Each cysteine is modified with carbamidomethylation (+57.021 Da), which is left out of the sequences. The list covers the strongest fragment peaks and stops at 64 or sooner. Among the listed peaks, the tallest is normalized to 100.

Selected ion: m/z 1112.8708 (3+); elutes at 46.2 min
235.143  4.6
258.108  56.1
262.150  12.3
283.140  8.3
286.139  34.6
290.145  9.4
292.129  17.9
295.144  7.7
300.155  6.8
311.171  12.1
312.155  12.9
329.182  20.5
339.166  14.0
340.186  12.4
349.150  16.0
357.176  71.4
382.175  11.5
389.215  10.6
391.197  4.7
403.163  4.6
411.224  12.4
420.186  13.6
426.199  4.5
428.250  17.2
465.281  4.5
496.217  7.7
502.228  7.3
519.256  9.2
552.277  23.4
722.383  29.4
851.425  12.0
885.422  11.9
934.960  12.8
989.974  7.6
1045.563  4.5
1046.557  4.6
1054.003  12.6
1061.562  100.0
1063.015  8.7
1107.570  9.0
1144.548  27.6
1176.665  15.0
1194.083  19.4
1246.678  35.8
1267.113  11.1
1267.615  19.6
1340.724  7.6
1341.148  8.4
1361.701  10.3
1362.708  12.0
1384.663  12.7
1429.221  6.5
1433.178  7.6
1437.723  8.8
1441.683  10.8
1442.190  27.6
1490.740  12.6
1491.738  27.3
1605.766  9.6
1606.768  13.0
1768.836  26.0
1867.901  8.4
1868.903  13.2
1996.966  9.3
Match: VGEAVNSFFVYQQVYDEN[Deamidated]GKPIEGLYVDR (high, 99%)
Elemental formula: C152H222N36O49
Calculated mass: 3335.5986 Da
Intensity explained: 68%
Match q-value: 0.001
Observed mass: 3335.591 Da
Annotation: int. GEA = 258.11 | b3+ = 286.14 | y2+ = 290.15 | int. YQ = 292.13 | int. FF = 295.14 | int. EAV = 300.16 | a4+ = 329.18 | b4-H2O+ = 339.17 | int. PIE = 340.19 | int. NSF = 349.15 | b4+ = 357.18 | int. SFF = 382.18 | y3+ = 389.22 | int. VYQ = 391.20 | int. YQQ = 420.19 | int. NSFF = 496.22 | int. VYQQ = 519.26 | y4+ = 552.28 | y6+ = 722.38 | y7+ = 851.43 | y17-NH3++ = 989.97 | y18-NH3++ = 1054.00 | y9+ = 1061.56 | y11+ = 1246.68 | y21++ = 1267.11 | y21++ isotope = 1267.62 | y12+ = 1361.70 | y12+ isotope = 1362.71 | b25-NH3++ = 1384.66 | y13+ = 1490.74 | y14+ = 1605.77 | y14+ isotope = 1606.77 | y15+ = 1768.84 | y16+ = 1867.90 | y16+ isotope = 1868.90

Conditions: For digestion, trypsin was used. The peptide ions were fragmented by HCD; the mass spectrometer was Q Exactive.